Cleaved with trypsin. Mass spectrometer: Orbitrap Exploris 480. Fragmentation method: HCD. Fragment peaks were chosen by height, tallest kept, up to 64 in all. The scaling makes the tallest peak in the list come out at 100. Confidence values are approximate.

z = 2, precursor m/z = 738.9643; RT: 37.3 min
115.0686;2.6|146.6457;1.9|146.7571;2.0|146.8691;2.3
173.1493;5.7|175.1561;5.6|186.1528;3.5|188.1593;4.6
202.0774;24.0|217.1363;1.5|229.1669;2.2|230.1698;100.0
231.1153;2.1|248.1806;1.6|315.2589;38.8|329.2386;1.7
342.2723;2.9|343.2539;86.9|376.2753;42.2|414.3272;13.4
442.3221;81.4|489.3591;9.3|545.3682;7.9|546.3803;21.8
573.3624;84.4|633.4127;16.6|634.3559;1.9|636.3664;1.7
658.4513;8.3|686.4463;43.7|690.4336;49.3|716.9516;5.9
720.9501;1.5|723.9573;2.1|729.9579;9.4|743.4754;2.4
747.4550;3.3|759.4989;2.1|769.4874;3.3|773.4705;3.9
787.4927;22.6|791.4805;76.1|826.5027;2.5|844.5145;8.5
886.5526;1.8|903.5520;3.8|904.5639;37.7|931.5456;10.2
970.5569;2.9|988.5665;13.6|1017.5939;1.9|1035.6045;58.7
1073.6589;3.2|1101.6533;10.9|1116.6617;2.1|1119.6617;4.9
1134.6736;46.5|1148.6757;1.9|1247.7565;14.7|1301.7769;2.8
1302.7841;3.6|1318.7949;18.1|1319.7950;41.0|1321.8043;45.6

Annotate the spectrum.
m/z 376.2753: y1
m/z 489.3591: y2
m/z 546.3803: y3
m/z 633.4127: y4
m/z 690.4336: y5
m/z 791.4805: y6
m/z 904.5639: y7
m/z 1035.6045: y8
m/z 1134.6736: y9
m/z 343.2539: b1
m/z 442.3221: b2
m/z 573.3624: b3
m/z 686.4463: b4
m/z 787.4927: b5
m/z 844.5145: b6
m/z 931.5456: b7
m/z 988.5665: b8
m/z 1101.6533: b9
m/z 773.4705: y6-H2O
m/z 886.5526: y7-H2O
m/z 1017.5939: y8-H2O
m/z 1116.6617: y9-H2O
m/z 769.4874: b5-H2O
m/z 826.5027: b6-H2O
m/z 970.5569: b8-H2O
m/z 315.2589: a1
m/z 414.3272: a2
m/z 545.3682: a3
m/z 658.4513: a4
m/z 759.4989: a5
m/z 903.5520: a7
m/z 1073.6589: a9
m/z 729.9579: prec-H2O^2
m/z 231.1153: int(VM)
m/z 230.1698: whole tag

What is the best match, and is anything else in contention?
  (tmt)-LVMITGSGLK(tmt) (prob. 99%)

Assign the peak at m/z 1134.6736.
m/z 1134.6736 corresponds to y9, i.e. the last 9 residues (VMITGSGLK), charge 1+.